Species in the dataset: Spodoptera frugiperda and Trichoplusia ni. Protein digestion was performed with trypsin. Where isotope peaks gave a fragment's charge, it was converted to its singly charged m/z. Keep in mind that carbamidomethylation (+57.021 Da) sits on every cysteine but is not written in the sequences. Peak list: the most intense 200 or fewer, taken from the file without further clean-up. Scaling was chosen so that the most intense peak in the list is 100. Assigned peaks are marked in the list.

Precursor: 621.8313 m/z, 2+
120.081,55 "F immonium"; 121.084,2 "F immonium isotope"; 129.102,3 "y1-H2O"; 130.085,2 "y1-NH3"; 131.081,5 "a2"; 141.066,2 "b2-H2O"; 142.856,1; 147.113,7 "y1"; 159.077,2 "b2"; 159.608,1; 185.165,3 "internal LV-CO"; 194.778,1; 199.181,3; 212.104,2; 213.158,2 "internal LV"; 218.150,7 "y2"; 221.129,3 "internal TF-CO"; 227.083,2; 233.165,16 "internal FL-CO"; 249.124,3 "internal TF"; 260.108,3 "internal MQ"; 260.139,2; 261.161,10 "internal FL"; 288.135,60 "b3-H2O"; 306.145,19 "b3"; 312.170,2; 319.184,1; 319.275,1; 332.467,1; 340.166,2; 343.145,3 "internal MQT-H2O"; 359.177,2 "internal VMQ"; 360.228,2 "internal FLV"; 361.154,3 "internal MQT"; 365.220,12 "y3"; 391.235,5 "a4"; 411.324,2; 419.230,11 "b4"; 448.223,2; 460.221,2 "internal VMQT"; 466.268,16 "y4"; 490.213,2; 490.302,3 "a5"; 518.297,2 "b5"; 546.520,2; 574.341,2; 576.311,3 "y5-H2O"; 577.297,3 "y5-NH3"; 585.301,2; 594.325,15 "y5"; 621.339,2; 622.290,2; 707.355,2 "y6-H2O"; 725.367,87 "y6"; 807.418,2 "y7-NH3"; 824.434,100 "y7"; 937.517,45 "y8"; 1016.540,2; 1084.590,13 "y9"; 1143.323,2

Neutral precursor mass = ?
The calculation (m/z − 1.00728) × 2 returns 1241.648 Da.

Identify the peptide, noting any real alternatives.
1. GTFLVMQTFAK	secure